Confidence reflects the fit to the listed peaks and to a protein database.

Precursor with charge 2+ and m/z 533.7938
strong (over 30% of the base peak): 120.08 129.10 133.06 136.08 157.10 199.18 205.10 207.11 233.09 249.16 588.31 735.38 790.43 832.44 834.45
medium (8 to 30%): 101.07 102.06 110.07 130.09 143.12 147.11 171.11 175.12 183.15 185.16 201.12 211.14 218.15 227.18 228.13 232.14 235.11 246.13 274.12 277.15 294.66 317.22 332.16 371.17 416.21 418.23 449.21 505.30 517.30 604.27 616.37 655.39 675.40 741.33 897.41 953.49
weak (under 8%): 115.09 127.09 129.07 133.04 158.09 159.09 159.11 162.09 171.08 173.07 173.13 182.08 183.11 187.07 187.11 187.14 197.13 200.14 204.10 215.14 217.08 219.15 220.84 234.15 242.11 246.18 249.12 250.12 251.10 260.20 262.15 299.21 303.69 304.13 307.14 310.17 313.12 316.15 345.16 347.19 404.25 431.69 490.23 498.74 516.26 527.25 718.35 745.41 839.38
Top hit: IYDGITSAVK, high
Modified residues: none
Molecular formula: C48H79N11O16
Error: +2.3 ppm
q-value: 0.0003
Observed mass: 1065.573 Da
Residues the ladder does not order: none
Peaks accounted for: 147.11: y1; 246.18: y2; 317.22: y3; 404.25: y4; 505.30: y5; 675.40: y7; 790.43: y8; 953.49: y9; 277.15: b2; 449.21: b4; 129.10: y1-H2O; 130.09: y1-NH3; 299.21: y3-H2O; 249.16: a2; 136.08: immonium Y
Another precursor seems to contribute: SFSEVVAEAK, charge 2, m/z 533.78; its peaks: 218.15: y2; 235.11: b2; 347.19: y3; 418.23: y4; 616.37: y6; 745.41: y7; 832.44: y8

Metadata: The origin of the sample is Arabidopsis thaliana. Recorded for this sample: material: anthers; time: flower stage 12-15; genotype: QQS overexpression (35S:QQS-Flag); extract: anti-FLAG immunoprecipitation. Digestion: trypsin. Instrument used: LTQ. Fragmentation used: HCD.